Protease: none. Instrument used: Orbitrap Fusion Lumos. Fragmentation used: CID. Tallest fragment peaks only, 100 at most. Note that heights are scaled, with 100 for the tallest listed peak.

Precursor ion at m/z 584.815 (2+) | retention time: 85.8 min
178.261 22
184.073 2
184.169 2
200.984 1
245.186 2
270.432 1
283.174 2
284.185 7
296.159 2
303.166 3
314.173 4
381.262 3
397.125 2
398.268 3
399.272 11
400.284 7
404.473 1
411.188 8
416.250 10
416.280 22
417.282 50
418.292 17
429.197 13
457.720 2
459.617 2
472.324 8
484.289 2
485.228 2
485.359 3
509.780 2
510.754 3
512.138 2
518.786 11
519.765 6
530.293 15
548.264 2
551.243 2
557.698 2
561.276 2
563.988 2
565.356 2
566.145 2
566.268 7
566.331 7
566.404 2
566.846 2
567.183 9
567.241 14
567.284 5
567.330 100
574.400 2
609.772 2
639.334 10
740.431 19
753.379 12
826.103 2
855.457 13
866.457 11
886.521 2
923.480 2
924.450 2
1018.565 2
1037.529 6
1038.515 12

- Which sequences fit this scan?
  EAIDPLNLGNI
Chance of being right: 99%

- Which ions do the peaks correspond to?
  - 303.166: y3
- 416.250: y4
- 530.293: y5
- 740.431: y7
- 855.457: y8
- 314.173: b3
- 429.197: b4
- 639.334: b6
- 753.379: b7
- 866.457: b8
- 923.480: b9
- 1037.529: b10
- 296.159: b3-H2O
- 411.188: b4-H2O

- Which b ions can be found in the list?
  b3, b4, b6, b7, b8, b9 and b10.

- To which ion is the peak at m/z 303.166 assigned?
  That peak, m/z 303.166, is y3: the last 3 residues (GNI), charge 1+.

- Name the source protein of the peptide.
  Lethal(3)malignant brain tumor-like protein 2 (L3MBTL2, Q969R5), residues 435 to 445.